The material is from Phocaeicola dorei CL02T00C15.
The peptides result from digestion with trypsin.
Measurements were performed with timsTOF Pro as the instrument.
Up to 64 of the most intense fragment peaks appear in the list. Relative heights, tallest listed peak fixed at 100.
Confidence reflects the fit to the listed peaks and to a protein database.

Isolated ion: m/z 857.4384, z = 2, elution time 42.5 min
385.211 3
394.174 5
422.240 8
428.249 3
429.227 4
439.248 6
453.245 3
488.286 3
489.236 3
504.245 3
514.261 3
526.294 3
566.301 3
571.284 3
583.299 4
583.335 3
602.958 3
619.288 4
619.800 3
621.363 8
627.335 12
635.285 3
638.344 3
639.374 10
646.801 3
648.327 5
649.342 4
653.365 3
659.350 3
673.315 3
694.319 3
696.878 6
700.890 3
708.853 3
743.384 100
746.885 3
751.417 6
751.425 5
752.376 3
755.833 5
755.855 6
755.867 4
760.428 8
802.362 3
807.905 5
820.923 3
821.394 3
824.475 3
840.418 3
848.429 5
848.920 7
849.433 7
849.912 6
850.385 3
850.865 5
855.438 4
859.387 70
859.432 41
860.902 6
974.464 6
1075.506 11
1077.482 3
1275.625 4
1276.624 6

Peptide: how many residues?
16 residues.

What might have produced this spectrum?
VEPISITDPNPEFAGK
How sure: 99%

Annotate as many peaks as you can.
y4 422.240, b5 526.294, b6-H2O 621.363, internal-PISITD 627.335, b6 639.374, y6 648.327, y14 2+ 743.384, y15 2+ 807.905, parent-H2O 2+ 848.429, parent-NH3 2+ 848.920, b8 855.438, y8 859.432, y9 974.464, y10 1075.506, y12 1275.625

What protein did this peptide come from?
Bifunctional metallophosphatase/5'-nucleotidase (E1J06_16715, A0AAX2R739), residues 37 to 52; the same sequence is also encoded elsewhere (other genes: 4).

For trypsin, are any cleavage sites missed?
Count: 0.